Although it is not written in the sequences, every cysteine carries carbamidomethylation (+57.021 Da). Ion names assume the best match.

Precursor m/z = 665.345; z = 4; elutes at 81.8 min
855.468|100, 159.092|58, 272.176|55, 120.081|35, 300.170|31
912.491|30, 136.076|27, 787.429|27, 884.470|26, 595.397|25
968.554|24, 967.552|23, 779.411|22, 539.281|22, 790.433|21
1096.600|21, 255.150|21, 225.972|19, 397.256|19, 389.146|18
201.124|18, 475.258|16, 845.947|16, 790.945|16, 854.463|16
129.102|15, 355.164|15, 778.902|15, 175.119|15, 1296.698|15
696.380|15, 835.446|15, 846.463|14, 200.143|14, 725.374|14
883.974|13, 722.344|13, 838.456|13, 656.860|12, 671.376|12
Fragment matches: 397.256 -> y3, 595.397 -> y5, 967.552 -> y9, 1096.600 -> y10, 1296.698 -> y12, 778.902 -> y14^2+, 835.446 -> y15^2+, 883.974 -> y16^2+, 912.491 -> y17^2+, 389.146 -> b3, 129.102 -> y1-H2O, 136.076 -> Y immonium, 159.092 -> W immonium, 884.470 -> y16^2+ isotope, 968.554 -> y9 isotope
Putative peptide: SDWLGYLGPLLM[Oxidation]AEEGDTVVVHLK
How sure: 90%
Also possible: none close
Mods: oxidation on M12
Chemical formula: C121H188N28O37S
Calculated mass: 2657.3411 Da
Intensity explained: 38%
Cleavages seen: 10 of 23
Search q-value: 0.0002

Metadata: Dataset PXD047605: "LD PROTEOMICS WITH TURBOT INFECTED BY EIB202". This one is from Scophthalmus maximus. Sample conditions: material: liver lipid droplets; time: 48 hours post-injection; treatment: PBS injection (control). The proteins had been digested by trypsin. The instrument in this experiment was Q Exactive HF; ions were fragmented by HCD.